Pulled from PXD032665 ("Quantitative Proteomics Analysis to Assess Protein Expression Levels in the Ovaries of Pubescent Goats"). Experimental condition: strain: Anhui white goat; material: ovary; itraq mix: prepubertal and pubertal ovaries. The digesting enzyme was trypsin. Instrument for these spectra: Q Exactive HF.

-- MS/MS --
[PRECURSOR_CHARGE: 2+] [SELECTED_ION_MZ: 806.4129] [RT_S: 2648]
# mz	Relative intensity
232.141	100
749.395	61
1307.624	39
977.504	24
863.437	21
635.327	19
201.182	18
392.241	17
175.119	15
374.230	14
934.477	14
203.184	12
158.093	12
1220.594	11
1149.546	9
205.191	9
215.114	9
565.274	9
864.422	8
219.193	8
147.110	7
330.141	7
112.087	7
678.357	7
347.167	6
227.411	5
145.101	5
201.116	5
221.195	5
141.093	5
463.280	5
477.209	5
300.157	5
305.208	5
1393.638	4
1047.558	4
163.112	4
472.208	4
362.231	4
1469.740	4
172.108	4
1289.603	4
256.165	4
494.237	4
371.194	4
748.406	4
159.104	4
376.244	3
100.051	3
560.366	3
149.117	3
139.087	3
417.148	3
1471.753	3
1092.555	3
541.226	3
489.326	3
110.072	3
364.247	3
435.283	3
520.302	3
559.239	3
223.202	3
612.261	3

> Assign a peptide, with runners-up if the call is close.
[iTRAQ8plex]-SAGDLDALAFDGR
Match probability: 0.99

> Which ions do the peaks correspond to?
175.12: y1
232.14: y2
347.17: y3
494.24: y4
565.27: y5
678.36: y6
749.40: y7
864.42: y8
977.50: y9
1149.55: y11
1220.59: y12
392.24: b1
463.28: b2
520.30: b3
635.33: b4
748.41: b5
863.44: b6
934.48: b7
1047.56: b8
158.09: y1-NH3
215.11: y2-NH3
330.14: y3-NH3
477.21: y4-NH3
364.25: a1
435.28: a2
256.17: int ALA
300.16: int LDA
371.19: int DALA
112.09: imm(R-NH3)

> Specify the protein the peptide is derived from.
Agrin (AGRN, A0A452DTQ8), residues 1856 to 1868.